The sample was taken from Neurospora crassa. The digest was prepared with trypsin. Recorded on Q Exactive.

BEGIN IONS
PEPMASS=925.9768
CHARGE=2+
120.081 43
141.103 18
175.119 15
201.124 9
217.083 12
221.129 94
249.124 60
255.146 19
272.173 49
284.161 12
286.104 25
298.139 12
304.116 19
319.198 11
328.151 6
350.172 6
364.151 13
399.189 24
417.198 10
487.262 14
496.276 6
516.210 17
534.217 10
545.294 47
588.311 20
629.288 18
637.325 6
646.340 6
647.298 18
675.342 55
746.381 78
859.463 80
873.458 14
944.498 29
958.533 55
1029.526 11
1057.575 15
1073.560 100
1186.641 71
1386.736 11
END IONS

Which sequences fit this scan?
TFTDSLIDVLASTNTPR
Confidence: 99%

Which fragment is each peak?
1073.56 [y10] | 221.13 [a2] | 859.46 [y8] | 746.38 [y7] | 1186.64 [y11] | 249.12 [b2] | 675.34 [y6] | 958.53 [y9] | 272.17 [y2] | 120.08 [imm. F] | 286.10 [internal TDS-H2O] | 588.31 [y5] | 304.12 [internal TDS] | 255.15 [y2-NH3] | 647.30 [b6-H2O] | 175.12 [y1] | 487.26 [y4] | 364.15 [internal FTD] | 217.08 [internal TD] | 417.20 [internal TDSL] | 534.22 [b5-H2O] | 201.12 [internal SL] | 350.17 [b3]